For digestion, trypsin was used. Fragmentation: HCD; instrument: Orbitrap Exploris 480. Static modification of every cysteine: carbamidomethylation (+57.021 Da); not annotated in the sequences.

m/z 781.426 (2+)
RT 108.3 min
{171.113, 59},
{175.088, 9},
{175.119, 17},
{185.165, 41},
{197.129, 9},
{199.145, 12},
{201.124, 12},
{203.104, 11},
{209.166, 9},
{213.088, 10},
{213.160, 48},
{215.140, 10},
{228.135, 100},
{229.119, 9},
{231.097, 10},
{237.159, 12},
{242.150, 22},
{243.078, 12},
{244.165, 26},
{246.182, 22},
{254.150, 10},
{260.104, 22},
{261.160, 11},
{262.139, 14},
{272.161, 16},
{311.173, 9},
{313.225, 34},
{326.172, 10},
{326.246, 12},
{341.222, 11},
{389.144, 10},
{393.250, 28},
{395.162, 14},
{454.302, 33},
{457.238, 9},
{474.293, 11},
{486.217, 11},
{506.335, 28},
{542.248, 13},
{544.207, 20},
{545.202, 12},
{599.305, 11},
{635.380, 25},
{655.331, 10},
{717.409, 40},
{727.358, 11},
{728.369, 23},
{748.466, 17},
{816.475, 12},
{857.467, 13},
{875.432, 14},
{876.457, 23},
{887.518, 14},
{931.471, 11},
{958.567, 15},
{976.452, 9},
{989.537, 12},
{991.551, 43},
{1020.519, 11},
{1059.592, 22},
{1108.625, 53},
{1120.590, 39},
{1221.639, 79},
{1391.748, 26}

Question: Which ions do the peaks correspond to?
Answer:
171.113	b2
228.135	b3
246.182	y2
254.150	internal GLT-18
272.161	internal GLT
313.225	a4
341.222	b4
393.250	y3
486.217	internal EDQL
506.335	y4
635.380	y5
748.466	y6
991.551	y8
1120.590	y9
1221.639	y10
1391.748	y12

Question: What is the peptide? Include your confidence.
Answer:
- GIGLTEDQLELFVK | firm, 99%

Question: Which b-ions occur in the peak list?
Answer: b2, b3 and b4.